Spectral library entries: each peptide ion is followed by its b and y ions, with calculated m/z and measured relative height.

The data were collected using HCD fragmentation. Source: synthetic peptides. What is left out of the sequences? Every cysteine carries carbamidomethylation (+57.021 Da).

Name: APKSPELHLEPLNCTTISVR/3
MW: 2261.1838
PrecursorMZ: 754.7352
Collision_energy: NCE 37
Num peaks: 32
169.097 200 b2+
175.119 180 y1+
274.187 30 y2+
297.192 120 b3+
361.219 130 y3+
384.224 150 b4+
430.735 200 b8++
474.303 90 y4+
487.277 30 b9++
551.798 90 b10++
575.351 180 y5+
580.808 140 y10++
610.320 40 b6+
676.399 190 y6+
713.888 10 b13++
723.404 160 b7+
770.401 80 y13++
826.943 10 y14++
836.429 210 y7+
860.462 70 b8+
939.991 80 y16++
950.472 400 y8+
951.493 180 b17++
973.547 20 b9+
983.507 90 y17++
1047.554 50 y18++
1063.556 140 y9+
1102.589 60 b10+
1160.609 999 y10+
1289.652 330 y11+
1402.736 210 y12+
1539.795 80 y13+

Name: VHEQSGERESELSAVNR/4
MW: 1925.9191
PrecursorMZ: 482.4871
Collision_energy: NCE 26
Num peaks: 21
175.119 30 y1+
194.619 30 y3++
230.137 30 y4++
237.135 110 b2+
273.653 60 y5++
289.162 150 y2+
330.195 10 y6++
366.177 40 b3+
388.230 380 y3+
459.267 340 y4+
490.227 50 b13+++
494.236 20 b4+
526.741 20 b9++
546.299 430 y5+
570.257 80 b10++
634.779 999 b11++
659.383 20 y6+
691.321 250 b12++
734.837 90 b13++
770.355 20 b14++
1268.550 10 b11+

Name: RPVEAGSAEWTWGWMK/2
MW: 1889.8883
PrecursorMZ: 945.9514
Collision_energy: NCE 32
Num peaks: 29
147.113 548 y1+
254.161 32 b2+
278.153 999 y2+
353.230 32 b3+
449.225 64 b9++
464.233 387 y3+
482.272 129 b4+
521.254 838 y4+
542.265 97 b10++
553.309 64 b5+
592.788 193 b11++
697.363 64 b7+
707.333 419 y5+
714.339 129 b13++
768.400 129 b8+
807.378 97 b14++
808.381 193 y6+
872.899 64 b15++
897.442 838 b9+
994.460 97 y7+
1083.522 354 b10+
1123.503 32 y8+
1184.569 548 b11+
1281.572 32 y10+
1370.649 226 b12+
1427.670 838 b13+
1613.750 226 b14+
1734.794 64 y15+
1744.790 97 b15+

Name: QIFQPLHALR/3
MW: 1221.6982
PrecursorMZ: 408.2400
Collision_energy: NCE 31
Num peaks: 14
175.119 170 y1+
242.150 30 b2+
248.653 549 y4++
288.203 100 y2+
305.195 100 y5++
353.722 669 y6++
359.240 500 y3+
389.218 40 b3+
491.285 30 y8++
496.299 989 y4+
517.277 20 b4+
609.383 250 y5+
706.436 999 y6+
834.494 20 y7+

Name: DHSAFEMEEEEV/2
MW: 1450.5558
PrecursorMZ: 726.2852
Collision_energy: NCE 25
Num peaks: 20
118.086 255 y1+
247.129 266 y2+
253.093 96 b2+
340.125 32 b3+
376.171 128 y3+
409.661 32 b7++
411.162 149 b4+
474.182 202 b8++
505.214 53 y4+
538.703 383 b9++
558.231 308 b5+
603.224 393 b10++
634.257 64 y5+
687.273 701 b6+
765.297 53 y6+
818.314 712 b7+
947.356 999 b8+
1076.399 914 b9+
1205.442 914 b10+
1334.484 202 b11+

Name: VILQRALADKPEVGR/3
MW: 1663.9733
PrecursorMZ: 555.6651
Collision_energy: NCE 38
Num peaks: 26
175.119 110 y1+
213.160 160 b2+
232.140 40 y2+
279.156 210 y5++
326.244 10 b3+
331.209 270 y3+
343.203 40 y6++
436.235 10 y8++
460.251 180 y4+
528.296 20 y10++
557.304 999 y5+
606.346 40 y11++
610.404 50 b5+
670.376 110 y12++
681.441 50 b6+
685.399 360 y6+
726.918 839 y13++
783.460 310 y14++
794.525 50 b7+
800.426 60 y7+
865.562 50 b8+
871.463 70 y8+
980.589 220 b9+
984.547 30 y9+
1055.584 40 y10+
1108.684 60 b10+

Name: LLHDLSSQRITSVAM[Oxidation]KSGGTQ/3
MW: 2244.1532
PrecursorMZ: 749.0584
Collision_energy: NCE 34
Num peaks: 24
147.076 967 y1+
227.175 140 b2+
248.124 462 y2+
305.146 75 y3+
362.167 54 y4+
364.234 999 b3+
449.199 226 y5+
479.261 559 b4+
525.788 86 b9++
577.294 354 y6+
582.330 43 b10++
592.345 172 b5+
632.854 86 b11++
676.370 172 b12++
679.377 97 b6+
724.329 97 y7+
725.904 54 b13++
740.383 54 y14++
761.423 193 b14++
783.899 75 y15++
827.415 215 y16++
883.957 247 y17++
941.470 376 y18++
1010.000 150 y19++

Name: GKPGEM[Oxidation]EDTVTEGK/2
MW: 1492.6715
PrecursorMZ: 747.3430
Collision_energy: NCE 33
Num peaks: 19
147.113 30 y1+
186.124 110 b2+
204.134 150 y2+
333.177 40 y3+
434.225 100 y4+
533.293 10 y5+
634.341 60 y6+
645.780 60 b12++
654.785 999 y12++
718.832 20 y13++
749.368 30 y7+
860.345 10 b8+
878.410 40 y8+
1025.446 20 y9+
1060.462 20 b10+
1154.488 20 y10+
1211.510 60 y11+
1290.552 40 b12+
1308.562 100 y12+

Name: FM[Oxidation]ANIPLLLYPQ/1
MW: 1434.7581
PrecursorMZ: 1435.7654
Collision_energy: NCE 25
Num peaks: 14
244.129 30 y2+
295.111 20 b2+
407.193 60 y3+
480.191 50 b4+
593.275 280 b5+
633.361 10 y5+
690.328 30 b6+
803.412 140 b7+
843.497 509 y7+
916.496 400 b8+
956.582 30 y8+
1029.580 599 b9+
1192.643 999 b10+
1289.696 10 b11+

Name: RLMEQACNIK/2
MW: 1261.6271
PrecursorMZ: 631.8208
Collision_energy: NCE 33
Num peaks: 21
147.113 619 y1+
260.197 280 y2+
270.192 30 b2+
329.671 130 b5++
365.189 270 b6++
374.240 120 y3+
401.233 100 b3+
445.205 70 b7++
530.276 230 b4+
534.270 100 y4+
558.768 120 b9++
605.308 70 y5+
658.334 370 b5+
729.371 539 b6+
733.366 50 y6+
862.409 70 y7+
889.402 390 b7+
993.449 40 y8+
1003.445 999 b8+
1106.533 50 y9+
1116.529 300 b9+

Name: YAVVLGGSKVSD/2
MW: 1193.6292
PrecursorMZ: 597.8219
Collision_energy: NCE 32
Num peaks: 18
134.045 80 y1+
221.077 120 y2+
235.108 999 b2+
334.176 789 b3+
381.703 30 y8++
433.245 150 b4+
448.240 70 y4+
535.272 40 y5+
546.329 40 b5+
592.294 130 y6+
649.315 669 y7+
747.404 10 b8+
762.399 549 y8+
861.468 310 y9+
875.499 20 b9+
960.536 100 y10+
974.567 40 b10+
1031.573 30 y11+

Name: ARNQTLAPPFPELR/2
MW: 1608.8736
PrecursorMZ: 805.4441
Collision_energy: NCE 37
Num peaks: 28
175.119 679 y1+
228.146 160 b2+
288.203 909 y2+
342.188 290 b3+
378.212 50 b7++
426.738 120 b8++
428.240 70 y7++
470.247 50 b4+
475.264 30 b9++
514.298 200 y4+
571.295 60 b5+
597.325 20 b11++
661.367 30 y5+
684.379 130 b6+
755.416 639 b7+
758.420 170 y6+
769.926 20 y13++
852.469 30 b8+
855.472 999 y7+
926.509 340 y8+
1039.594 220 y9+
1096.590 270 b10+
1140.641 190 y10+
1193.643 20 b11+
1268.700 70 y11+
1322.685 320 b12+
1382.743 160 y12+
1435.769 40 b13+